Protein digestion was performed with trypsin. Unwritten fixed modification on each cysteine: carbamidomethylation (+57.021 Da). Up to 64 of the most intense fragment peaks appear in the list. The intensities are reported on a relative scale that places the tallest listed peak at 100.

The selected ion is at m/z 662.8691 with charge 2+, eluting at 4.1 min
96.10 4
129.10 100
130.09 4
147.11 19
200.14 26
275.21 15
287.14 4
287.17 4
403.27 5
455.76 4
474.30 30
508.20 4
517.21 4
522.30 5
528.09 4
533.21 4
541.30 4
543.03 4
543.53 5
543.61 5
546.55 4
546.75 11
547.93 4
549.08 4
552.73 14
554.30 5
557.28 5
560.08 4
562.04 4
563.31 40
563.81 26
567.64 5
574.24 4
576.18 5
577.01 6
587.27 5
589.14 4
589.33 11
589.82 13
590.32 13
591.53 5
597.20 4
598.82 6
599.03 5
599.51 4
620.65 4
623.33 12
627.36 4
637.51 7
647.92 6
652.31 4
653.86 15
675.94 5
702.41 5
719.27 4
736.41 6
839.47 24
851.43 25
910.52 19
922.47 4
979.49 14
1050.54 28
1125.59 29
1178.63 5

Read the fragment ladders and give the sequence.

The precursor has m/z 662.8691 and charge 2+, which gives a neutral mass of 1323.724 Da.

The y-ion series, read from the C-terminus, with a start of 19.018 (water plus a proton):
y1 147.11: +128.09 = K
y2 275.21: +128.10 = K
y 403.27: +128.06 = a gap that fits Q, or A + G (order open)
y 474.30: +71.03 = A
y 589.33: +115.03 = D
y 702.41: +113.08 = L/I
y 839.47: +137.06 = H
y 910.52: +71.05 = A
y 1125.59: +215.07 = an unassigned stretch
Mass difference, last y ion to MH+: 199.14 = a gap that fits A + K (order open)

Start at 1.007 (a proton) and follow the b series from the N-terminus:
b2 200.14: +199.13 = a gap that fits A + K (order open)
b3 287.17: +87.03 = S
b 623.33: +336.16 = an unassigned stretch
b 736.41: +113.08 = L/I
b 851.43: +115.02 = D
b 922.47: +71.04 = A
b 979.49: +57.02 = G
b 1050.54: +71.05 = A
b 1178.63: +128.09 = K
Delta (MH+ - H2O - last b): 128.09 = K

From b 287.17, y 910.52 and the neutral mass: 128.05 = Q

Result: [199.13 Da]SQAHLDAGAKK, incomplete where a mass is shown. Read L as L or I.

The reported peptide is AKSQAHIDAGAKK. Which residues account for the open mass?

199.13 = AK (calculated 199.132)
Its calculated mass is 1323.726 Da, and the precursor gives 1323.724.

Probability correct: 99%
Assigned peaks:
147.11  y1
275.21  y2
403.27  y4
474.30  y5
589.33  y6
702.41  y7
839.47  y8
910.52  y9
455.76  y9 2+
1125.59  y11
563.31  y11 2+
627.36  y12 2+
200.14  b2
287.17  b3
623.33  b6
736.41  b7
851.43  b8
922.47  b9
979.49  b10
1050.54  b11
1178.63  b12
589.82  b12 2+
129.10  y1-H2O
130.09  y1-NH3
554.30  y11-H2O 2+
653.86  p-H2O 2+
287.14  SQA internal
590.32  b12 2+ 13C